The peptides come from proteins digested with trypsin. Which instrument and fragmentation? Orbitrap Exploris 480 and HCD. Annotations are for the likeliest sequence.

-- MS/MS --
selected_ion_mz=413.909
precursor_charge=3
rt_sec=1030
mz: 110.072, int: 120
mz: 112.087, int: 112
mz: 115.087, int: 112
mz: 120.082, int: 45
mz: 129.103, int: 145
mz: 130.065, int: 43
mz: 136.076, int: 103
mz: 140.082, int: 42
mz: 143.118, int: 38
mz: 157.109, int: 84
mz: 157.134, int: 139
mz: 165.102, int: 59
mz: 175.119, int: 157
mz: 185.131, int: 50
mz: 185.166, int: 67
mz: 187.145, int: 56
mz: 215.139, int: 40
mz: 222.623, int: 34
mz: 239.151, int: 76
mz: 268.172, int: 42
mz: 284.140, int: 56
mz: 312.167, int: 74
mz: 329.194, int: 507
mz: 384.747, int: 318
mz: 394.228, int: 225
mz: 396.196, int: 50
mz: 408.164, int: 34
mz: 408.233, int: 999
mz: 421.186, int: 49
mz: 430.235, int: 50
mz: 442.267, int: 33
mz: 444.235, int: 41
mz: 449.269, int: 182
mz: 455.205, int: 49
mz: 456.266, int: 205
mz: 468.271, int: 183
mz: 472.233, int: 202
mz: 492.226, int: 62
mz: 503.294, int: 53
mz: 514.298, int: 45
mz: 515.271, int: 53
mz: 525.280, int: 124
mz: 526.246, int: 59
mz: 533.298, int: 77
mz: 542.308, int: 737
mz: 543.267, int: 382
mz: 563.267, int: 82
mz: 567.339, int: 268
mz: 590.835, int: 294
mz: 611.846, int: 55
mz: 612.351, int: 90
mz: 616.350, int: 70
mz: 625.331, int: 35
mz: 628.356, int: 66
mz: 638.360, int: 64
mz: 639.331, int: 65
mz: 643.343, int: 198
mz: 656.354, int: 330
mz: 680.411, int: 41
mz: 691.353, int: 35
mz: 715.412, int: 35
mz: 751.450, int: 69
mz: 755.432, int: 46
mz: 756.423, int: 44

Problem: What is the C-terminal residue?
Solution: It is arginine (R).

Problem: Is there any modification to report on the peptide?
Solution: None to report.

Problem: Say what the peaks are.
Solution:
mz,ion
112.087,R-17 immonium
157.109,y1-18
157.134,internal AL-28
165.102,y3(2+)
175.119,y1
185.131,internal AL
312.167,y3-17
329.194,y3
384.747,y7(2+)
408.233,precursor-17(3+)
444.235,a3
449.269,y8(2+)
455.205,b3-17
456.266,b7(2+)
468.271,y4-17
472.233,b3
515.271,a4
526.246,b4-17
533.298,b9(2+)
542.308,y9(2+)
543.267,b4
567.339,y5-17
628.356,a5
639.331,b5-17
656.354,b5

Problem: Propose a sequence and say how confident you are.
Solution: RWEALVRPGR
Reliability: secure
Alternative assignments: none found
Probable co-eluting peptide: HGLKVTLVDKAAMDR [z=4] - y3 421.186, y4 492.226, y5 563.267, y6 691.353